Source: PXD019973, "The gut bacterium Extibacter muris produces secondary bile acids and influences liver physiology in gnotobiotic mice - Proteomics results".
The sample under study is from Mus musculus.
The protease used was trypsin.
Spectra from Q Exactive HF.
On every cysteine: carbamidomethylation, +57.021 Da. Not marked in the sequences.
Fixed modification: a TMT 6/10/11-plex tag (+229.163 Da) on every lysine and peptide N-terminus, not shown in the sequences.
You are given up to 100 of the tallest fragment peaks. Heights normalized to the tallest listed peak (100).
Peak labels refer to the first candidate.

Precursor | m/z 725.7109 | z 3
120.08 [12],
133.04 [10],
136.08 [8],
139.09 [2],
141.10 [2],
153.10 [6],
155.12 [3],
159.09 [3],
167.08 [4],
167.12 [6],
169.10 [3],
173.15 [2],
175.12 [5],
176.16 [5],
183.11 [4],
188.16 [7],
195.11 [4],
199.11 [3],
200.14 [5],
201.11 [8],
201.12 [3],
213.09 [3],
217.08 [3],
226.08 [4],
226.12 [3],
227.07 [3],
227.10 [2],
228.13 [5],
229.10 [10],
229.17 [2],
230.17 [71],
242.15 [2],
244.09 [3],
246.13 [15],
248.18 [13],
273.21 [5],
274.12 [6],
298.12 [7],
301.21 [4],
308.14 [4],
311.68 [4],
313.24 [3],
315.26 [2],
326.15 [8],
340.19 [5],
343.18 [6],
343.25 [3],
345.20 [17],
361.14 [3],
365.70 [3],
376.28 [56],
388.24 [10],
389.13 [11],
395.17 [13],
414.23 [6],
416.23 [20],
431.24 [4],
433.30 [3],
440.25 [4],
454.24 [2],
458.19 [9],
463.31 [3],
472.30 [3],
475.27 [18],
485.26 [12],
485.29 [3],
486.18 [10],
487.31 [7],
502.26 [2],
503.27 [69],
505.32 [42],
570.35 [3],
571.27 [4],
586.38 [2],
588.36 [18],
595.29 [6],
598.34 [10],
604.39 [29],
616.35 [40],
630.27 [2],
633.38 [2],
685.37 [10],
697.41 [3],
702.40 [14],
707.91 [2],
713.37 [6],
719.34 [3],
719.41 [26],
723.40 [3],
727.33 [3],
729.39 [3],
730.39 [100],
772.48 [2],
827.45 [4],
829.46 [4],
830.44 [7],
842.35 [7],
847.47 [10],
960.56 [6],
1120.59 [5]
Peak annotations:
376.28  y1
505.32  y2
604.39  y3
719.41  y4
847.47  y5
960.56  y6
1120.59  y7
345.20  b1
416.23  b2
503.27  b3
616.35  b4
730.39  b5
827.45  b6
487.31  y2-H2O
586.38  y3-H2O
829.46  y5-H2O
830.44  y5-NH3
485.26  b3-H2O
598.34  b4-H2O
713.37  b5-NH3
388.24  a2
475.27  a3
588.36  a4
702.40  a5
167.12  int. PP-CO
183.11  int. SI-H2O
195.11  int. PP
200.14  int. IN-CO
201.11  int. PM-CO
201.12  int. SI
228.13  int. IN
229.10  int. PM
242.15  int. LQ
244.09  int. QD
246.13  int. CL-CO
274.12  int. CL
326.15  int. PPM
389.13  int. PMC
486.18  int. PPMC
630.27  int. PMCLQ
727.33  int. PPMCLQ
133.04  immonium C(cam)
230.17  whole tag
Ranked matches:
- DASINPPMCLQDVEK, 99%
Formula: C87[13C]8H157N21[15N]2O30S2
Intensity explained: 75%
Bonds covered: 13 of 14
Source protein: Carboxylesterase 3B (Ces3b, Q8VCU1)
Residues: 92-106
Protein's organism: Mus musculus